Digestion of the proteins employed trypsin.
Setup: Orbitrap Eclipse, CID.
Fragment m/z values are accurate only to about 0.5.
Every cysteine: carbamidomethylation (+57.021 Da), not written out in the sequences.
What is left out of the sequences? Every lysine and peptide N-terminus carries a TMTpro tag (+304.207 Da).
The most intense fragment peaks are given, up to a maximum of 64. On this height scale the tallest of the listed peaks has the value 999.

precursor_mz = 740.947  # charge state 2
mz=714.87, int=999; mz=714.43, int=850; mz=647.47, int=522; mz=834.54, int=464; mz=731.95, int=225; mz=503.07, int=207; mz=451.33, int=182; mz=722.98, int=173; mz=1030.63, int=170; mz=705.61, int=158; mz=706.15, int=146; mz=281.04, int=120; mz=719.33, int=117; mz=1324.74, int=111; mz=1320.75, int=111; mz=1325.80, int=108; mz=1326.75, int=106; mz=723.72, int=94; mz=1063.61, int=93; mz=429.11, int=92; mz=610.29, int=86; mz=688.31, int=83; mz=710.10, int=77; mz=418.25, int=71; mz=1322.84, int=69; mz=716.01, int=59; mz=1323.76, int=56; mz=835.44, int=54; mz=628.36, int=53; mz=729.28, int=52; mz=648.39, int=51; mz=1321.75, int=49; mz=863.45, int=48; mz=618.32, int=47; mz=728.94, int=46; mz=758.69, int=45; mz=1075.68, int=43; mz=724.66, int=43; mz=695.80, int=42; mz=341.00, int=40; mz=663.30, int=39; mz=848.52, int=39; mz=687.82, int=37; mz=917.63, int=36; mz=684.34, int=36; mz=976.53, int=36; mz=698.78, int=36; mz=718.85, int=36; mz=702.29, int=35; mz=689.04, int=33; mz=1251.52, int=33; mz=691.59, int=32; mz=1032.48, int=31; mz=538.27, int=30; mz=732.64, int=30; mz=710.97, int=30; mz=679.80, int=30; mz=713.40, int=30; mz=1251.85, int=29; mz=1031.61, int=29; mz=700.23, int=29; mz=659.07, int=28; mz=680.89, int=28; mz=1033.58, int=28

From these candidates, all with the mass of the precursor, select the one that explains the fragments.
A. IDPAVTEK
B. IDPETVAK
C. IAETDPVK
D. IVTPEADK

C = IAETDPVK.

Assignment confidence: good
Peak labels: 451.33 is y1, 647.47 is y3, 863.45 is y5, 1063.61 is y7, 418.25 is b1, 618.32 is b3, 719.33 is b4, 834.54 is b5, 1030.63 is b7, 731.95 is p-18^2, 648.39 is y3 M+1, 835.44 is b5 M+1, 1031.61 is b7 M+1